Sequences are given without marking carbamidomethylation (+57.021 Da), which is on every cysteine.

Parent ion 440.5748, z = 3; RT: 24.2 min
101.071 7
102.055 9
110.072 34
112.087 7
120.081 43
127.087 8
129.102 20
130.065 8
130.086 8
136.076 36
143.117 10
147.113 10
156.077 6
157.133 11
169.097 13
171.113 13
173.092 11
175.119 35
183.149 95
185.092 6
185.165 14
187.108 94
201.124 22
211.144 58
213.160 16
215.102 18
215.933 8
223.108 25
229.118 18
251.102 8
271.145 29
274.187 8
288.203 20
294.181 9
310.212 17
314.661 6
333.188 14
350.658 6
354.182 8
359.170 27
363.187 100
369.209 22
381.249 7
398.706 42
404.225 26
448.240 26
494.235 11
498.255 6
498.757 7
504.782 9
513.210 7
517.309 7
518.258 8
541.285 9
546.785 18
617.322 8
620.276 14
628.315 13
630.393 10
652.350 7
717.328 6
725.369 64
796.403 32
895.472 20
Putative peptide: DVPLVAPSHATGR
Estimated confidence: 99%
Modified residues: none; Molecular formula: C57H94N18O18; Theoretical neutral mass: 1318.6993 Da; Precursor mass error: +2.4 ppm; Explained intensity: 68%; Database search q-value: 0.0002; Species: Mycobacterium tuberculosis
Annotation: 175.119 (y1), 333.188 (y3), 404.225 (y4), 541.285 (y5), 271.145 (y5(2+)), 628.315 (y6), 314.661 (y6(2+)), 725.369 (y7), 363.187 (y7(2+)), 796.403 (y8), 398.706 (y8(2+)), 895.472 (y9), 448.240 (y9(2+)), 504.782 (y10(2+)), 369.209 (y11(3+)), 215.102 (b2), 354.182 (y7-H2O(2+)), 187.108 (a2), 143.117 (VA-CO internal), 169.097 (AP internal), 171.113 (VA internal), 173.092 (AT internal), 183.149 (PL-CO internal), 185.092 (PS internal), 185.165 (LV-CO internal), 211.144 (PL internal), 213.160 (LV internal), 310.212 (VPL internal), 381.249 (PLVA internal), 494.235 (PSHAT internal), 110.072 (immonium H), 112.087 (immonium R-NH3)

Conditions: Species listed for the study: Homo sapiens and Mycobacterium tuberculosis H37Rv. Recorded for this sample: material: exhaled breath condensate; extract: total protein, trypsin digest. Peptides were generated by digestion with trypsin. Mass spectrometer used: Q Exactive HF-X.